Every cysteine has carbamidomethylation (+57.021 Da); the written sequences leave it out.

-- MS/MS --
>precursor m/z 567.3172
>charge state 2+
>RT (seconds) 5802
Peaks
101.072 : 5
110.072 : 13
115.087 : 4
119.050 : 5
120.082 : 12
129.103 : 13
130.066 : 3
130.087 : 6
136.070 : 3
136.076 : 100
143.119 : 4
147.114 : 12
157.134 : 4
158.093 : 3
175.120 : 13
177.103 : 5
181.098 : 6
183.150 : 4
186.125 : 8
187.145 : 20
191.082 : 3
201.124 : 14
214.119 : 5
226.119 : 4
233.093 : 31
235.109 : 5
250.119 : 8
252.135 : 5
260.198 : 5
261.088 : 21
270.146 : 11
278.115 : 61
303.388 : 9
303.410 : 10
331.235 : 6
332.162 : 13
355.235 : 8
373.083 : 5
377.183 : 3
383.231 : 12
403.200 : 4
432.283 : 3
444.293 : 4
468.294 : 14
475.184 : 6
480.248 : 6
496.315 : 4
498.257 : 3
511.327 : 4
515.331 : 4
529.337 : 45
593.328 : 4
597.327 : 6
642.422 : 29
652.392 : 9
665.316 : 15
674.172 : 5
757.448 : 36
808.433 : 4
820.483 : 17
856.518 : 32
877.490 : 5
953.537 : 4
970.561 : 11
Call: YNVDLPTAIK
Certainty: 99%
Runners-up: n/a
Molecular formula: C52H84N12O16
Cleavages seen: 9 of 9
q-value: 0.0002
Specificity: one end was not made by the enzyme
Order not shown by the fragments: none
Matched peaks: 136.076 = imm. Y, 278.115 = b2, 529.337 = y5, 757.448 = y7, 856.518 = y8, 642.422 = y6, 261.088 = b2-NH3, 129.103 = y1-H2O, 147.114 = y1, 383.231 = int(LPTA), 970.561 = y9, 270.146 = int(PTA), 250.119 = a2, 186.125 = int(NV-CO), 475.184 = b4-NH3, 130.087 = y1-NH3, 331.235 = y3, 260.198 = y2, 252.135 = int(PTA-H2O), 214.119 = int(NV), 511.327 = y5-H2O, 953.537 = y9-NH3, 432.283 = y4, 377.183 = b3

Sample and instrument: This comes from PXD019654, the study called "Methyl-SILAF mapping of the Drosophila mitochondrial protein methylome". Organism of origin: Drosophila melanogaster. Digested with trypsin. Fragment ions were generated by HCD.